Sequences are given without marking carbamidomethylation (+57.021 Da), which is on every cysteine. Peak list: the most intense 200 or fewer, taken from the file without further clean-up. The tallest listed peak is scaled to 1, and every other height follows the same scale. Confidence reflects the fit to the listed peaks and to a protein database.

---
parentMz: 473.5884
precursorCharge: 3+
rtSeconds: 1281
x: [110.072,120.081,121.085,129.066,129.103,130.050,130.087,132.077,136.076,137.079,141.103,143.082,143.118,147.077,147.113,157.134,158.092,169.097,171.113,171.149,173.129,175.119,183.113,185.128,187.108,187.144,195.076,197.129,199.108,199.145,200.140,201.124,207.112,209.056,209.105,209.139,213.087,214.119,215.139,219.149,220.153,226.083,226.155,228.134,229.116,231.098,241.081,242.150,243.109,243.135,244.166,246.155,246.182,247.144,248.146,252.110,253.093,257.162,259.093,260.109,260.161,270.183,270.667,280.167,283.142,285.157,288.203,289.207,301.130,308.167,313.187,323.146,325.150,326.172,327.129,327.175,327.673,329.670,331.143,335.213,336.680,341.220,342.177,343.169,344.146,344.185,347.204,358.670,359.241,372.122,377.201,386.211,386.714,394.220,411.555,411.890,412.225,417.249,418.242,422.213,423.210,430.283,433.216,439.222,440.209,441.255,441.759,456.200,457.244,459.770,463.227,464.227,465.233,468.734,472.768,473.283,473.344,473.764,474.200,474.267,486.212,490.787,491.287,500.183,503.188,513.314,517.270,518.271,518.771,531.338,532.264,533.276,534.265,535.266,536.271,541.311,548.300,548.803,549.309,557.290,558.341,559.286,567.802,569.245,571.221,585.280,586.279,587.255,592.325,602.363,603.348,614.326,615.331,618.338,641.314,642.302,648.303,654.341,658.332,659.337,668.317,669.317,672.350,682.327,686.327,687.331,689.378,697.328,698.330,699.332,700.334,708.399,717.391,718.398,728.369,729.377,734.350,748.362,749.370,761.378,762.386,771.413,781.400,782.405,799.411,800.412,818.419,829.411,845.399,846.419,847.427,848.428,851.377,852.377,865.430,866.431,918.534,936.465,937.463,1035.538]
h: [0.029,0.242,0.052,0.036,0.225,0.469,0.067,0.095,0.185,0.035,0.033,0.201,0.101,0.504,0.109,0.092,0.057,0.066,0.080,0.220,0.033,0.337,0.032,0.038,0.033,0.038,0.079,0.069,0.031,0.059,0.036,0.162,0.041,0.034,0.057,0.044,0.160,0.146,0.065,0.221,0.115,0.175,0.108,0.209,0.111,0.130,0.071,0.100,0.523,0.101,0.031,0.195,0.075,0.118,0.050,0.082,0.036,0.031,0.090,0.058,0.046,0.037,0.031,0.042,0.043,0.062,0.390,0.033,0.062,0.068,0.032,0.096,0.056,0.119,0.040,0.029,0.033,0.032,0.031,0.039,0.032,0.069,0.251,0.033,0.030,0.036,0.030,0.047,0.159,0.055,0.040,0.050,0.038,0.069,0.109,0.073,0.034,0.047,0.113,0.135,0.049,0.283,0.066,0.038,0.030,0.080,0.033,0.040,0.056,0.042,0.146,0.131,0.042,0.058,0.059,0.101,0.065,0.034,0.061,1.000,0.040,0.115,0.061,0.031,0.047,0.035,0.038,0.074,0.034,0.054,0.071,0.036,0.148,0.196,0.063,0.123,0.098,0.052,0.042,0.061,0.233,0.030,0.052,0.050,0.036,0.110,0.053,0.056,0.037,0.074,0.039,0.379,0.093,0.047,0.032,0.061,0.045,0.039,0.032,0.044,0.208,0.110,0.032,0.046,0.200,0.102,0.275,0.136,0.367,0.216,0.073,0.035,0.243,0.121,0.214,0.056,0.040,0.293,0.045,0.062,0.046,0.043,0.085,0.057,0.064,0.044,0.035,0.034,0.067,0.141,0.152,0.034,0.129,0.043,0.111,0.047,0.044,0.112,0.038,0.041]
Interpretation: AAAAVVAHNPGGDLR
Confidence: 99%
Mods: none | Formula: C60H99N21O19 | Calculated mass: 1417.7426 Da | Explained intensity: 14% | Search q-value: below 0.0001 | Measured neutral mass: 1417.743 Da
Matched peaks: 110.072 [H immonium] | 143.082 [b2] | 158.092 [y1-NH3] | 175.119 [y1] | 214.119 [b3] | 257.162 [a4] | 285.157 [b4] | 288.203 [y2] | 289.207 [y2 isotope] | 433.216 [y8++] | 468.734 [y9++] | 517.270 [y5] | 518.271 [y10++] | 518.771 [y10++ isotope] | 559.286 [y11-NH3++] | 567.802 [y11++] | 614.326 [y6] | 615.331 [y6 isotope] | 728.369 [y7] | 729.377 [y7 isotope] | 865.430 [y8] | 866.431 [y8 isotope] | 936.465 [y9] | 937.463 [y9 isotope] | 1035.538 [y10]

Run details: The sample was sourced from Moorella thermoacetica ATCC 39073. Recorded for this sample: strain: ATCC 39073. Peptides were produced with trypsin as the protease. The fragmentation method was HCD, and the measurements were made on Orbitrap Fusion Lumos.